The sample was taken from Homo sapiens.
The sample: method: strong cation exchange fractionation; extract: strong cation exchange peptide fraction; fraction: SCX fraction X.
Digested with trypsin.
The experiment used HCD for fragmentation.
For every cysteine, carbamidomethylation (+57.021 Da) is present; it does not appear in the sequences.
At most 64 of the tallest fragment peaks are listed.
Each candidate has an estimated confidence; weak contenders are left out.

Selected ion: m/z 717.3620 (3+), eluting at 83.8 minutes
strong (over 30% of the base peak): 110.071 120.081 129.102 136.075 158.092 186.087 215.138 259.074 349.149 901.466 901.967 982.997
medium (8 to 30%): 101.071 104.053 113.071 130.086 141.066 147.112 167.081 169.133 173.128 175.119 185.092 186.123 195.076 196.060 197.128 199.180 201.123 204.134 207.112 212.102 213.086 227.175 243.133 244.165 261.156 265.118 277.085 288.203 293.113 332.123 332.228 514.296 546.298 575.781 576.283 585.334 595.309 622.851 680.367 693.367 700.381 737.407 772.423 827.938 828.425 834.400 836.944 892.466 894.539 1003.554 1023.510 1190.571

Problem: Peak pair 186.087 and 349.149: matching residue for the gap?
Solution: The gap equals 163.062 and corresponds to tyrosine (Y), which has a residue mass of 163.063.

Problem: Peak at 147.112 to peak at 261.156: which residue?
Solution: Here the gap is 114.044, a match for asparagine (N) with its residue mass of 114.043.

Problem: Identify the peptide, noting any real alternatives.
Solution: NAYEEALDQLETVKRENK - 99%

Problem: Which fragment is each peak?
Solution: imm. Q at 101.071; y1-H2O at 129.102; y1-NH3 at 130.086; imm. Y at 136.075; y1 at 147.112; a2 at 158.092; internal TV-CO at 173.128; b2 at 186.087; internal TV at 201.123; internal LE-CO at 215.138; internal LE at 243.133; y2 at 261.156; internal YE-CO at 265.118; internal YE at 293.113; b3-NH3 at 332.123; b3 at 349.149; y4 at 546.298; y10++ at 622.851; y11++ at 680.367; y13++ at 772.423; y14-H2O++ at 827.938; y14-NH3++ at 828.425; y14++ at 836.944; y15-H2O++ at 892.466; y15++ at 901.466; y15++ 13C at 901.967; y16++ at 982.997; y8 at 1003.554